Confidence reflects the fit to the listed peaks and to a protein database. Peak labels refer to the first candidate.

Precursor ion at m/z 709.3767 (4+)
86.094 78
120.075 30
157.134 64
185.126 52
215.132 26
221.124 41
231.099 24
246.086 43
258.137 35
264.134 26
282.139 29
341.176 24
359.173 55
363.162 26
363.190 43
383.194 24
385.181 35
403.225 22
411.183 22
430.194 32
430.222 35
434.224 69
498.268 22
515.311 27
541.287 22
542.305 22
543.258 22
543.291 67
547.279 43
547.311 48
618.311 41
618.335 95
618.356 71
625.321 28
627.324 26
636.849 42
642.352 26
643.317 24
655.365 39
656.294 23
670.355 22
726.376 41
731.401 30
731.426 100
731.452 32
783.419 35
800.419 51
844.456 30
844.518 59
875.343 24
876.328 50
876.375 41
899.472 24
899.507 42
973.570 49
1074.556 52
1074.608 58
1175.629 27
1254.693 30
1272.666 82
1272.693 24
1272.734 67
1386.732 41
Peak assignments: 363.190 = y3 +SEK, 434.224 = y4 +A, 547.311 = y5 +I, 618.356 = y6 +A, 731.426 = y7 +L, 844.518 = y8 +I, 973.570 = y9 +E, 1074.608 = y10 +T, 1175.629 = y11 +T, 1272.693 = y12 +P, 636.849 = y12 2+, 1386.732 = y13 +N, 185.126 = b2 +AI, 543.291 = b5 +MNL, 642.352 = b6 +V, 800.419 = b8 +TG, 899.507 = b9 +V, 1254.693 = y12-H2O, 726.376 = b7-NH3, 783.419 = b8-NH3, 157.134 = a2, 359.173 = internal-IMN, 363.162 = internal-TFN, 655.365 = internal-PTTEIL, 86.094 = imm. L/I
Candidates:
  AIMNLVTGVTSLTFNPTTEILAIASEK, very high
Theoretical neutral mass: 2833.5147 Da
Error: -13.0 ppm
Explained intensity: 49%
Bonds covered: 16 of 26
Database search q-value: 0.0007
Species: Homo sapiens

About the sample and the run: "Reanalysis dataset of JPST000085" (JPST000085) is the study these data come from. The sample is from Homo sapiens. Experimental condition: strain: 585A1 induced pluripotent stem cell line; material: cells. Digestion protease: trypsin. Instrument | TripleTOF 5600.